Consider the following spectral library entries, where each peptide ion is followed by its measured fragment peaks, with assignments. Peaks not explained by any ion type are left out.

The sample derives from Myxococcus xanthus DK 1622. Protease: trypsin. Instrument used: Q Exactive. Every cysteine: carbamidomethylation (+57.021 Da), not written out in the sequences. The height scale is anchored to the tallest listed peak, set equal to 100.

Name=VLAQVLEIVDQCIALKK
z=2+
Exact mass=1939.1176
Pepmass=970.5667
mz 147.113, intensity 18, label y1; mz 185.128, intensity 8, label internal-LA; mz 185.165, intensity 50, label a2; mz 200.103, intensity 49, label internal-AQ; mz 200.139, intensity 8, label internal-QV-CO
mz 213.160, intensity 82, label b2; mz 228.134, intensity 9, label internal-QV; mz 275.208, intensity 27, label y2; mz 284.197, intensity 26, label b3; mz 299.173, intensity 32, label internal-AQV
mz 313.187, intensity 35, label internal-LAQ; mz 342.201, intensity 6, label internal-VLE; mz 356.218, intensity 7, label internal-LEI; mz 384.263, intensity 9, label a4; mz 388.291, intensity 16, label y3
mz 412.255, intensity 84, label b4; mz 459.329, intensity 32, label y4; mz 483.329, intensity 11, label a5; mz 494.298, intensity 6, label b5-NH3; mz 511.323, intensity 43, label b5
mz 572.409, intensity 6, label y5; mz 624.409, intensity 8, label b6; mz 715.408, intensity 6, label y12++; mz 753.452, intensity 27, label b7; mz 820.457, intensity 6, label y14-NH3++
mz 860.501, intensity 35, label y7; mz 864.492, intensity 17, label y15++; mz 975.537, intensity 44, label y8; mz 1074.591, intensity 66, label y9; mz 1187.682, intensity 52, label y10
mz 1316.722, intensity 80, label y11; mz 1429.810, intensity 100, label y12; mz 1528.868, intensity 34, label y13
Estimated probability: 0.99